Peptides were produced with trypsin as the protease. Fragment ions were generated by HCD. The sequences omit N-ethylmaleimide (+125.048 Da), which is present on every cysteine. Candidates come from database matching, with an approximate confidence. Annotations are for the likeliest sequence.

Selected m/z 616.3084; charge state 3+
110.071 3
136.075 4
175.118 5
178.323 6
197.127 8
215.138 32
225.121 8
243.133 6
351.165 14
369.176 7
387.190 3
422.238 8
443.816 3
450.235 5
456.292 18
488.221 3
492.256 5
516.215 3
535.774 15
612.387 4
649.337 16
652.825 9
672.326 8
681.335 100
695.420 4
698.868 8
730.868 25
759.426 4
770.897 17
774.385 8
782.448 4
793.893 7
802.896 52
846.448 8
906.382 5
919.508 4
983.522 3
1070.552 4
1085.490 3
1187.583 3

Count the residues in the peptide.
Number of residues: 18.

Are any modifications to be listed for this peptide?
Yes, the peptide has oxidation on M12.

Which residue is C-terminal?
R (arginine).

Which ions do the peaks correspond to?
175.12 -> y1+ | 456.29 -> y4+ | 612.39 -> y6+ | 759.43 -> y7+ | 846.45 -> y8+ | 983.52 -> y9+ | 492.26 -> y9++ | 1070.55 -> y10+ | 535.77 -> y10++ | 652.83 -> y12++ | 681.34 -> y13++ | 730.87 -> y14++ | 774.39 -> y15++ | 802.90 -> y16++ | 243.13 -> b2+ | 387.19 -> b4+ | 695.42 -> y7-CH4SO+ | 782.45 -> y8-CH4SO+ | 919.51 -> y9-CH4SO+ | 649.34 -> y13-CH4SO++ | 672.33 -> y13-H2O++ | 698.87 -> y14-CH4SO++ | 770.90 -> y16-CH4SO++ | 793.89 -> y16-H2O++ | 225.12 -> b2-H2O+ | 369.18 -> b4-H2O+ | 215.14 -> a2+ | 197.13 -> VP internal | 110.07 -> Imm-H | 136.08 -> Imm-Y

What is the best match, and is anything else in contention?
EIGSVGAYSHSM[Oxidation]GVPAIR
Estimated confidence: near certain, 99%